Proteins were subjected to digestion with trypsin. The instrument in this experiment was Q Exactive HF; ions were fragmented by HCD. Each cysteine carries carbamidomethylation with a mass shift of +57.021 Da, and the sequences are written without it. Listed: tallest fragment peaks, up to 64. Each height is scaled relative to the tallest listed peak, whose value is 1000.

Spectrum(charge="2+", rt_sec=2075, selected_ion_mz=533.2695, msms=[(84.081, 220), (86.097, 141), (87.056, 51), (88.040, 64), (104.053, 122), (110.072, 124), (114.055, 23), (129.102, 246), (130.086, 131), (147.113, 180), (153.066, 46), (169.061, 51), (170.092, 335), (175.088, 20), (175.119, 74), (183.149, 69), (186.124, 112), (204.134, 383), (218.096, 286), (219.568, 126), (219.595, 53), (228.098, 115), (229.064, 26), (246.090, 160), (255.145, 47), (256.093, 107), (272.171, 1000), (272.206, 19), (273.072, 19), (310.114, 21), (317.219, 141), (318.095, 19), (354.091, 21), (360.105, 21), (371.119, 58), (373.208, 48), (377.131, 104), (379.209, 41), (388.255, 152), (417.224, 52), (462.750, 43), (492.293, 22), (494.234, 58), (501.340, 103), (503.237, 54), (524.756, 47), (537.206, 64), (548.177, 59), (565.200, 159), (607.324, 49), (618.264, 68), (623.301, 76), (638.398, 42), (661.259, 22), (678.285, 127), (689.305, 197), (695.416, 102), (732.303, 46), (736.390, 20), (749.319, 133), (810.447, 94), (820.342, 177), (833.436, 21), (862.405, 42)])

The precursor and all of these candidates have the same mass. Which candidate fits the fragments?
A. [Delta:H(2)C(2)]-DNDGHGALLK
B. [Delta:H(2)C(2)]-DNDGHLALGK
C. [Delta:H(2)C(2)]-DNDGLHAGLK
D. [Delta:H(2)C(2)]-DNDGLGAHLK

B; [Delta:H(2)C(2)]-DNDGHLALGK. b and y ion matches: 9 for A, 15 for B, 11 for C and 7 for D.

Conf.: 90%
Labelled peaks: y1 (147.11), y2 (204.13), y3 (317.22), y4 (388.26), y5 (501.34), y6 (638.40), y7 (695.42), y8 (810.45), y9 2+ (462.75), b2 (256.09), b3 (371.12), b5 (565.20), b6 (678.29), b7 (749.32), b8 (862.41), y1-H2O (129.10), y1-NH3 (130.09), y2-H2O (186.12), b3-NH3 (354.09), b5-NH3 (548.18), b6-NH3 (661.26), a1 (114.06), a2 (228.10), a5 (537.21), parent-NH3 2+ (524.76), internal-DGH (310.11), internal-GHLA (379.21), imm. K-NH3 (84.08), imm. L/I (86.10), imm. N (87.06), imm. D (88.04), imm. H (110.07)